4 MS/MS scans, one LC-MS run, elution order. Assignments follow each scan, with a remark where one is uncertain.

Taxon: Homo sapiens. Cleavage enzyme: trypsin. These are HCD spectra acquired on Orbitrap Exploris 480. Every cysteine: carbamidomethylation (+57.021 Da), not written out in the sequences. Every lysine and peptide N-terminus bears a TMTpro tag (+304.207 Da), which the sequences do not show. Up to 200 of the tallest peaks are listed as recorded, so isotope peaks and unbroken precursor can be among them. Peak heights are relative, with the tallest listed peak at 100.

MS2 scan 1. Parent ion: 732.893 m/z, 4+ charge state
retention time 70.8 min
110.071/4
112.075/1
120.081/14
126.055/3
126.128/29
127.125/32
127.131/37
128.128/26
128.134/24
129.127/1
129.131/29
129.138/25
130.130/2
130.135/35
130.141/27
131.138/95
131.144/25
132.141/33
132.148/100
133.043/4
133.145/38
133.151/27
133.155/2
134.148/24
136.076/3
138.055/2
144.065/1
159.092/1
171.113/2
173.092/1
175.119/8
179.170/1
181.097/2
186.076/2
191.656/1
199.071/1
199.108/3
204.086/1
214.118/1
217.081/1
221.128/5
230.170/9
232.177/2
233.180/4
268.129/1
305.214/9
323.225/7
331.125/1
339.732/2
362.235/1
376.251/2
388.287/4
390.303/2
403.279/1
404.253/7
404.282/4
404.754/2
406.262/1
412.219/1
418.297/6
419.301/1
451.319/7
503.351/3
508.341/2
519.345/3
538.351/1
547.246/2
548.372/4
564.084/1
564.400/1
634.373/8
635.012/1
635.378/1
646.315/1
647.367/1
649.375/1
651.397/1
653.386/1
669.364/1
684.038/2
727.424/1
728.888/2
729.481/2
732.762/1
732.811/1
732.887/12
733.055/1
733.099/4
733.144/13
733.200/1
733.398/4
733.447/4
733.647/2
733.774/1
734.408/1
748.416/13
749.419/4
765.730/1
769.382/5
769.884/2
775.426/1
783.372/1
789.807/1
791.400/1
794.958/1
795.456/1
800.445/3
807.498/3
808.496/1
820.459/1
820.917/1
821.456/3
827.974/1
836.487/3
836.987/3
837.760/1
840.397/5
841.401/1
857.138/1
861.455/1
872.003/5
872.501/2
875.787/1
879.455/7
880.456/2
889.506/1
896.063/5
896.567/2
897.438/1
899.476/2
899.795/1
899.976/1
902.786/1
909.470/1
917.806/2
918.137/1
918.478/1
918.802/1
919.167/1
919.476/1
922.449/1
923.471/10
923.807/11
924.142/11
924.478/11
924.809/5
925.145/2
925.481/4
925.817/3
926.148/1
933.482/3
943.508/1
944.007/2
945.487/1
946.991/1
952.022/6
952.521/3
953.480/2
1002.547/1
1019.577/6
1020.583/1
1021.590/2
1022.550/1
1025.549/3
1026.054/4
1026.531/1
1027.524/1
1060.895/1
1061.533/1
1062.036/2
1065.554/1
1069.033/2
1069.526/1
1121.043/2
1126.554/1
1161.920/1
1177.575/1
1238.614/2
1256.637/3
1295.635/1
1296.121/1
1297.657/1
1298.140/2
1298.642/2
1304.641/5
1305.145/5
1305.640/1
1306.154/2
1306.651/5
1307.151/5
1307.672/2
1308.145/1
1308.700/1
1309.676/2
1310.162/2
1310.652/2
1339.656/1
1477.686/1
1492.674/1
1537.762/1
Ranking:
  ITDNMFCAGYKPDE(me)GKR, 75%
  something unlisted, 25%
Neutral mass: 2927.543 Da
Assignments: y1 = 175.12; y4 = 807.50; y4++ = 404.25; y6 = 1019.58; y9++ = 836.49; y10++ = 872.00; y11++ = 952.02; y11+++ = 635.01; y12++ = 1025.55; y12+++ = 684.04; y14+++ = 765.73; y16+++ = 837.76; b1 = 418.30; b2 = 519.35; b3 = 634.37; b4 = 748.42; b5 = 879.46; b6 = 1026.53; b10 = 1477.69; b13++ = 1061.53; y6-NH3 = 1002.55; y9-NH3++ = 827.97; y11-NH3++ = 943.51; a1 = 390.30; parent++++ = 732.89; internal TDN = 331.13; Imm-F = 120.08; Imm-C(cam) = 133.04; Imm-Y = 136.08; cleaved tag = 305.21; reporter ion = 126.13; reporter ion = 127.13; reporter ion = 127.13; reporter ion = 128.13; reporter ion = 128.13; reporter ion = 129.13; reporter ion = 129.13; reporter ion = 129.14; reporter ion = 130.13; reporter ion = 130.14; reporter ion = 130.14; reporter ion = 131.14; reporter ion = 131.14; reporter ion = 132.14; reporter ion = 132.15; reporter ion = 133.15; reporter ion = 133.15; reporter ion = 133.16; reporter ion = 134.15; y4++ isotope = 404.75; b1 isotope = 419.30; b3 isotope = 635.38; parent++++ isotope = 733.14; parent++++ 2nd isotope = 733.40; parent++++ 3rd isotope = 733.65; b4 isotope = 749.42; y4 isotope = 808.50; y9++ isotope = 836.99; y10++ isotope = 872.50; b5 isotope = 880.46; y11-NH3++ isotope = 944.01; y11++ isotope = 952.52; y6 isotope = 1020.58; y6 2nd isotope = 1021.59; y12++ isotope = 1026.05; b13++ isotope = 1062.04

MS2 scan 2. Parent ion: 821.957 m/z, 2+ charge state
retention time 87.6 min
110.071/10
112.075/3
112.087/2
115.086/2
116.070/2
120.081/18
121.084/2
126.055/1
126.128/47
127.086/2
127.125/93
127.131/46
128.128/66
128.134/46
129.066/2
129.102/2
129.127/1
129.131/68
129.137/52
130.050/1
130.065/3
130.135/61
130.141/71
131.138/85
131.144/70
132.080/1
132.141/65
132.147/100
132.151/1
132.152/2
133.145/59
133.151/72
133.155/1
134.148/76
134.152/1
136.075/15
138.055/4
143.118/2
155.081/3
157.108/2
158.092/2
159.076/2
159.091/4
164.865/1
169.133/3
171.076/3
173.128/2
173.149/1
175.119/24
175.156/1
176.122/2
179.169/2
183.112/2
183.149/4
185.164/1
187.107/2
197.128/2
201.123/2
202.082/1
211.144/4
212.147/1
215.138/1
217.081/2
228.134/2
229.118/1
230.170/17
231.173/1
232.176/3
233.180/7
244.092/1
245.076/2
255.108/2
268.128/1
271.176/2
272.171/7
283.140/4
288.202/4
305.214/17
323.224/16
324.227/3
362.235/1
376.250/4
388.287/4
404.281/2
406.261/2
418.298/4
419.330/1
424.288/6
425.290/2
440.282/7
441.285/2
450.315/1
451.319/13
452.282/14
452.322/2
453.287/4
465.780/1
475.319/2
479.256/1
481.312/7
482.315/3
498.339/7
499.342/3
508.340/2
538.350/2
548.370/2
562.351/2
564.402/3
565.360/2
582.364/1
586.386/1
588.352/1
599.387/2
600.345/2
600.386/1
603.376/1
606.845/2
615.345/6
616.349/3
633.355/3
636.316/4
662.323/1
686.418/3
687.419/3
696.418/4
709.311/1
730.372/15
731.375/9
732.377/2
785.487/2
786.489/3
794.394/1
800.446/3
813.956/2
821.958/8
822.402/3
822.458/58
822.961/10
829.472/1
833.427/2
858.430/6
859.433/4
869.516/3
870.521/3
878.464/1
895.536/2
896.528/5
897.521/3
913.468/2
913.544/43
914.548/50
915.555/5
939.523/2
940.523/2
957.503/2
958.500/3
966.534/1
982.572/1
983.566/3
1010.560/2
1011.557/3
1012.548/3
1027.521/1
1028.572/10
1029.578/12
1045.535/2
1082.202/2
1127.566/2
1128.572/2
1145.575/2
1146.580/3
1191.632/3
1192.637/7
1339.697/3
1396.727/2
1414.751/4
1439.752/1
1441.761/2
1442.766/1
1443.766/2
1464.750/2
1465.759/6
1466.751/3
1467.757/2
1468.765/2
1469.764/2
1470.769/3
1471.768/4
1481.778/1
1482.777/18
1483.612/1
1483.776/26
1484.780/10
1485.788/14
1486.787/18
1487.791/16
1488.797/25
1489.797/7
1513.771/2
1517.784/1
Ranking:
  FYN(deam)QVSTPLLR, 99%
Theoretical neutral mass: 1641.9051 Da
Backbone bonds with an ion: 9 of 10
Neutral mass: 1641.899 Da
Assignments: y1 = 175.12; y2 = 288.20; y4 = 498.34; y5 = 599.39; y6 = 686.42; y7 = 785.49; y8 = 913.54; y9 = 1028.57; y10 = 1191.63; b1 = 452.28; b2 = 615.35; b3 = 730.37; b4 = 858.43; b5 = 957.50; b7 = 1145.58; y1-H2O = 157.11; y1-NH3 = 158.09; y2-NH3 = 271.18; y4-NH3 = 481.31; y5-NH3 = 582.36; y8-H2O = 895.54; y9-H2O = 1010.56; b7-H2O = 1127.57; a1 = 424.29; parent++ = 821.96; internal PLL = 324.23; Imm-R-NH3 = 112.09; Imm-F = 120.08; Imm-Y = 136.08; cleaved tag = 305.21; reporter ion = 126.13; reporter ion = 127.13; reporter ion = 127.13; reporter ion = 128.13; reporter ion = 128.13; reporter ion = 129.13; reporter ion = 129.13; reporter ion = 129.14; reporter ion = 130.14; reporter ion = 130.14; reporter ion = 131.14; reporter ion = 131.14; reporter ion = 132.14; reporter ion = 132.15; reporter ion = 132.15; reporter ion = 132.15; reporter ion = 133.15; reporter ion = 133.15; reporter ion = 133.16; reporter ion = 134.15; reporter ion = 134.15; Imm-F isotope = 121.08; y1 isotope = 176.12; a1 isotope = 425.29; b1 isotope = 453.29; y4-NH3 isotope = 482.32; y4 isotope = 499.34; y5 isotope = 600.39; b2 isotope = 616.35; b3 isotope = 731.38; b3 2nd isotope = 732.38; b4 isotope = 859.43; y8 isotope = 914.55; y8 2nd isotope = 915.56; y9 isotope = 1029.58; b7 isotope = 1146.58

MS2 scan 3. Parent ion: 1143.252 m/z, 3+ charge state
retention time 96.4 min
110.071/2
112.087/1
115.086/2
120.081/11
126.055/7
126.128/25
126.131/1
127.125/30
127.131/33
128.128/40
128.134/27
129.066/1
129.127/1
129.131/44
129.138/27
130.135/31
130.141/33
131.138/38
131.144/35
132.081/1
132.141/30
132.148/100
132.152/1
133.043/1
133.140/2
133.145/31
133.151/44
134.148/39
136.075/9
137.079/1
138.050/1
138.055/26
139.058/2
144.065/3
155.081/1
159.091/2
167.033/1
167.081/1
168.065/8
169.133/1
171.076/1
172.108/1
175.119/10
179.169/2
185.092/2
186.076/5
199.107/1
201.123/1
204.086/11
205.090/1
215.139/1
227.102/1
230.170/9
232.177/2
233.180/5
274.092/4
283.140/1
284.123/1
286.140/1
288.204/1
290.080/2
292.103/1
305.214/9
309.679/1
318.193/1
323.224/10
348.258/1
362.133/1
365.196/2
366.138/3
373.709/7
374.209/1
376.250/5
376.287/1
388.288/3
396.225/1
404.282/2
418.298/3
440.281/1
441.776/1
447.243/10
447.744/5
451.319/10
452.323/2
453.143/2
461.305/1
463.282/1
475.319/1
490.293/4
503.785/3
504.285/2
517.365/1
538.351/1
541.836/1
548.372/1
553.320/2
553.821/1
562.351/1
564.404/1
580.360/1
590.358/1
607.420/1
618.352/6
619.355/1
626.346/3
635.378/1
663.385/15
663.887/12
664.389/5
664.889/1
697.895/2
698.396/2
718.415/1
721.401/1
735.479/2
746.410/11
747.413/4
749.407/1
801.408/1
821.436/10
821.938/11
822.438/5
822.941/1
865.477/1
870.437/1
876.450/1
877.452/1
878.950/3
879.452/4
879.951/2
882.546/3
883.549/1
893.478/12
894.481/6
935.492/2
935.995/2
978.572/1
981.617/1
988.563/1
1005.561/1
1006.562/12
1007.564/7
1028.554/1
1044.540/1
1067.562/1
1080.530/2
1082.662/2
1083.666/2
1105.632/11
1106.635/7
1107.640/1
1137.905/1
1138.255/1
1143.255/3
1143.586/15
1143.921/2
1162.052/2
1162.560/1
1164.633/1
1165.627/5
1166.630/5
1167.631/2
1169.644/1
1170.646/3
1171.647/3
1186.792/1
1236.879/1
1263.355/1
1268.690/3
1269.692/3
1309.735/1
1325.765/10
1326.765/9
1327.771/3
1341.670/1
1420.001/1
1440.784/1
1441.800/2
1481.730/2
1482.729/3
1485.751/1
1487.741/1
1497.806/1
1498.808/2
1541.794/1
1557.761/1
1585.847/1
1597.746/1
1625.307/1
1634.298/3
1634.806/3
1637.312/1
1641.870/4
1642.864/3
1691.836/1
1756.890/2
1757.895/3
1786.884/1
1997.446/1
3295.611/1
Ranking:
  ANQQFLVYCEIDGSGN(deam)GWTVFQKR at M+1, 90%
Theoretical neutral mass: 3425.7324 Da
Backbone bonds with an ion: 20 of 23
Neutral mass: 3426.734 Da (M+1 peak)
Assignments: y1 = 175.12; y2 = 607.42; y3 = 735.48; y4 = 882.55; y4++ = 441.78; y5 = 981.62; y6 = 1082.66; y6++ = 541.84; y8 = 1325.77; y8++ = 663.39; y9 = 1440.78; y10 = 1497.81; y10++ = 749.41; y12 = 1641.87; y12++ = 821.44; y13 = 1756.89; y13++ = 878.95; y14++ = 935.49; b1 = 376.25; b2 = 490.29; b3 = 618.35; b4 = 746.41; b5 = 893.48; b6 = 1006.56; b7 = 1105.63; b8 = 1268.69; b10 = 1557.76; y13-NH3++ = 870.44; b5-NH3 = 876.45; a1 = 348.26; a3 = 590.36; a4 = 718.42; a6 = 978.57; internal TV = 201.12; internal IDG = 286.14; internal CE = 290.08; internal YCE = 453.14; Imm-R-NH3 = 112.09; Imm-F = 120.08; Imm-C(cam) = 133.04; Imm-Y = 136.08; Imm-W = 159.09; cleaved tag = 305.21; reporter ion = 126.13; reporter ion = 126.13; reporter ion = 127.13; reporter ion = 127.13; reporter ion = 128.13; reporter ion = 128.13; reporter ion = 129.13; reporter ion = 129.13; reporter ion = 129.14; reporter ion = 130.14; reporter ion = 130.14; reporter ion = 131.14; reporter ion = 131.14; reporter ion = 132.14; reporter ion = 132.15; reporter ion = 132.15; reporter ion = 133.14; reporter ion = 133.15; reporter ion = 133.15; reporter ion = 134.15; Imm-Y isotope = 137.08; b3 isotope = 619.36; y8++ isotope = 663.89; y8++ 2nd isotope = 664.39; y8++ 3rd isotope = 664.89; b4 isotope = 747.41; y12++ isotope = 821.94; y12++ 2nd isotope = 822.44; y12++ 3rd isotope = 822.94; b5-NH3 isotope = 877.45; y13++ isotope = 879.45; y13++ 2nd isotope = 879.95; y4 isotope = 883.55; b5 isotope = 894.48; y14++ isotope = 936.00; b6 isotope = 1007.56; y6 isotope = 1083.67; b7 isotope = 1106.64; b7 2nd isotope = 1107.64; b8 isotope = 1269.69; y8 isotope = 1326.77; y8 2nd isotope = 1327.77; y10 isotope = 1498.81; y12 isotope = 1642.86; y13 isotope = 1757.90

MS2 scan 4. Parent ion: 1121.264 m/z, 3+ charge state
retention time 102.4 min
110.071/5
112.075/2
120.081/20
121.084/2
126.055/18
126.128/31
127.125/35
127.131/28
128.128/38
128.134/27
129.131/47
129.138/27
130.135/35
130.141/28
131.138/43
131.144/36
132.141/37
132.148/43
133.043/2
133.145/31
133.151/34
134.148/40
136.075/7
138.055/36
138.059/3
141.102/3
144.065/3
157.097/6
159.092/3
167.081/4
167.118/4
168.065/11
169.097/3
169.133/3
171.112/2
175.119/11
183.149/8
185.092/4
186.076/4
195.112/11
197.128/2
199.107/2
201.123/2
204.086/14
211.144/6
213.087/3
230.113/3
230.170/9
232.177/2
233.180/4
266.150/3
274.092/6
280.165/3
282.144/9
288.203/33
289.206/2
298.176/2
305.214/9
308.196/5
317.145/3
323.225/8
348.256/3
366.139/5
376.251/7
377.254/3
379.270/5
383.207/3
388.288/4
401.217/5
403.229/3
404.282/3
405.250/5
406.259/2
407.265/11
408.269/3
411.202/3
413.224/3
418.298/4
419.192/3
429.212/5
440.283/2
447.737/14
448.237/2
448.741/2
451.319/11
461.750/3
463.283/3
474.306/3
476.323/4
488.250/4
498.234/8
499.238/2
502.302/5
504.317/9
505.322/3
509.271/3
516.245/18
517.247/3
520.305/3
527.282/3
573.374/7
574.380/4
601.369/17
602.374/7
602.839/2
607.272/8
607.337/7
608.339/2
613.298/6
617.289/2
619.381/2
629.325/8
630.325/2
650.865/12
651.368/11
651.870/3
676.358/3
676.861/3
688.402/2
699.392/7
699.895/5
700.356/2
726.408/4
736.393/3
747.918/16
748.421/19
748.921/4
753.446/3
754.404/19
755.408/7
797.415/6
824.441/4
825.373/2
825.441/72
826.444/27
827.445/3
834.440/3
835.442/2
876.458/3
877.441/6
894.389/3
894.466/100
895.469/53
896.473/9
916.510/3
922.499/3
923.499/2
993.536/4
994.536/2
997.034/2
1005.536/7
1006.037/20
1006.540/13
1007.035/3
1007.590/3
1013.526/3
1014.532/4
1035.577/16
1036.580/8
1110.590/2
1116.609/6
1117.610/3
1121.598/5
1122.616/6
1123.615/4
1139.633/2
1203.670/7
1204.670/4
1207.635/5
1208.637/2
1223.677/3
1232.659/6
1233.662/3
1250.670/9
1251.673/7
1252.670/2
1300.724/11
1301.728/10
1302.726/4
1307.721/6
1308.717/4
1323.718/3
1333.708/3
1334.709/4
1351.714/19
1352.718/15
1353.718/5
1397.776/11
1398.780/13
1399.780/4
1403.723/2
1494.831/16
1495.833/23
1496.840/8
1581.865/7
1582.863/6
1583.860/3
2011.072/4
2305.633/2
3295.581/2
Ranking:
  ASGSFAPISQTPPSFSPPPPLVPPAPEDLR at M+1, 99%
Theoretical neutral mass: 3359.7726 Da
Backbone bonds with an ion: 23 of 29
Neutral mass: 3360.770 Da (M+1 peak)
Assignments: y1 = 175.12; y2 = 288.20; y3 = 403.23; y5 = 629.33; y6 = 700.36; y7 = 797.42; y8 = 894.47; y8++ = 447.74; y9 = 993.54; y11 = 1203.67; y12 = 1300.72; y12++ = 650.87; y13 = 1397.78; y13++ = 699.39; y14 = 1494.83; y14++ = 747.92; y15 = 1581.87; y19++ = 1005.54; b1 = 376.25; b2 = 463.28; b3 = 520.31; b4 = 607.34; b5 = 754.40; b6 = 825.44; b7 = 922.50; b8 = 1035.58; b10 = 1250.67; b11 = 1351.71; y8-H2O = 876.46; y8-NH3 = 877.44; b5-H2O = 736.39; b10-H2O = 1232.66; b11-H2O = 1333.71; a1 = 348.26; a5 = 726.41; a11 = 1323.72; internal AP-CO = 141.10; internal PS-CO = 157.10; internal PS-H2O = 167.08; internal PP-CO = 167.12; internal AP = 169.10; internal VP-CO = 169.13; internal TP-CO = 171.11; internal PI-CO = 183.15; internal PS = 185.09; internal PP = 195.11; internal VP = 197.13; internal TP = 199.11; internal IS = 201.12; internal PI = 211.14; internal QT = 230.11; internal PPA = 266.15; internal PIS-H2O = 280.17; internal PPS = 282.14; internal PIS = 298.18; internal PPL = 308.20; internal SQT = 317.15; internal PPPL = 405.25; internal PPLV = 407.27; internal PSFS = 419.19; internal PPSF = 429.21; internal PPPPL = 502.30; internal PPPLV = 504.32; internal PPSFS = 516.25; internal PISQT = 527.28; internal PPPPLV = 601.37; internal PPAPED = 607.27; internal PPSFSP = 613.30; Imm-F = 120.08; cleaved tag = 305.21; reporter ion = 126.13; reporter ion = 127.13; reporter ion = 127.13; reporter ion = 128.13; reporter ion = 128.13; reporter ion = 129.13; reporter ion = 129.14; reporter ion = 130.14; reporter ion = 130.14; reporter ion = 131.14; reporter ion = 131.14; reporter ion = 132.14; reporter ion = 132.15; reporter ion = 133.15; reporter ion = 133.15; reporter ion = 134.15; Imm-F isotope = 121.08; y2 isotope = 289.21; b1 isotope = 377.25; internal PPLV isotope = 408.27; y8++ isotope = 448.24; y8++ 2nd isotope = 448.74; internal PPPLV isotope = 505.32; internal PPSFS isotope = 517.25; internal PPPPLV isotope = 602.37; b4 isotope = 608.34; y5 isotope = 630.33; y12++ isotope = 651.37; y12++ 2nd isotope = 651.87; y13++ isotope = 699.90; y14++ isotope = 748.42; y14++ 2nd isotope = 748.92; b5 isotope = 755.41; b6 isotope = 826.44; b6 2nd isotope = 827.45; y8 isotope = 895.47; y8 2nd isotope = 896.47; b7 isotope = 923.50; y9 isotope = 994.54; y19++ isotope = 1006.04; y19++ 2nd isotope = 1006.54; y19++ 3rd isotope = 1007.04; b8 isotope = 1036.58; y11 isotope = 1204.67; b10-H2O isotope = 1233.66; b10 isotope = 1251.67; b10 2nd isotope = 1252.67; y12 isotope = 1301.73; y12 2nd isotope = 1302.73; b11-H2O isotope = 1334.71; b11 isotope = 1352.72; b11 2nd isotope = 1353.72; y13 isotope = 1398.78; y13 2nd isotope = 1399.78; y14 isotope = 1495.83; y14 2nd isotope = 1496.84; y15 isotope = 1582.86; y15 2nd isotope = 1583.86